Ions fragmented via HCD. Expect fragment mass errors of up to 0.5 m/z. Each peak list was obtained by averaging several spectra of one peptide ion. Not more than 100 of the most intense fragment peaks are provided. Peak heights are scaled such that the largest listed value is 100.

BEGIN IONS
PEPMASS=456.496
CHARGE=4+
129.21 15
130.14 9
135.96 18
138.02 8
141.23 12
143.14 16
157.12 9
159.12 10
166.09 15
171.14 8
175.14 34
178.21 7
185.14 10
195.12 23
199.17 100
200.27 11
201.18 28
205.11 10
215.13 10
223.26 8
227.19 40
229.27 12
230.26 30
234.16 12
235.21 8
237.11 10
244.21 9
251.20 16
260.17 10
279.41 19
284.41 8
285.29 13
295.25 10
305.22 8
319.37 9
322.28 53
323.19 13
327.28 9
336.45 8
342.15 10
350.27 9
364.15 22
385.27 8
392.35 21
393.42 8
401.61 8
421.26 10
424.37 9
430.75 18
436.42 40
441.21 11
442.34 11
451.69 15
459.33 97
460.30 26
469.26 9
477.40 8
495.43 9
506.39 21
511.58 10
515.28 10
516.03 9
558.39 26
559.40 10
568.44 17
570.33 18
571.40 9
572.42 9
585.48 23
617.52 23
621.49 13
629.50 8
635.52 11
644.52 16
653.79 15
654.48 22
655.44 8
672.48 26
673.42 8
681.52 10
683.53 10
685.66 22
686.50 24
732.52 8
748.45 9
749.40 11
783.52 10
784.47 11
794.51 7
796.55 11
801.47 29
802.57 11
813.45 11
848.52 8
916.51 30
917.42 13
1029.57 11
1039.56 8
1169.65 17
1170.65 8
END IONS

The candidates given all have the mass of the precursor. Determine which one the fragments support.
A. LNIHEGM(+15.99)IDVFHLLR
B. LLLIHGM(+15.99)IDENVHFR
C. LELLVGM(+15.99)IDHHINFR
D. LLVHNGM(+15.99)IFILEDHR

LLLIHGM(+15.99)IDENVHFR, listed as B.

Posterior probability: 99%
Identified fragments:
  175.14 y1 +R
  322.28 y2 +F
  459.33 y3 +H
  558.39 y4 +V
  672.48 y5 +N
  801.47 y6 +E
  401.61 y6^2
  916.51 y7 +D
  1029.57 y8 +I
  515.28 y8^2
  617.52 y10^2 +GM(+15.99)
  227.19 b2 +LL
  794.51 b7
  305.22 y2-NH3
  784.47 y6-NH3
  629.50 b6-H2O
  199.17 a2
  460.30 y3+i
  559.40 y4+i
  673.42 y5+i
  802.57 y6+i
  917.42 y7+i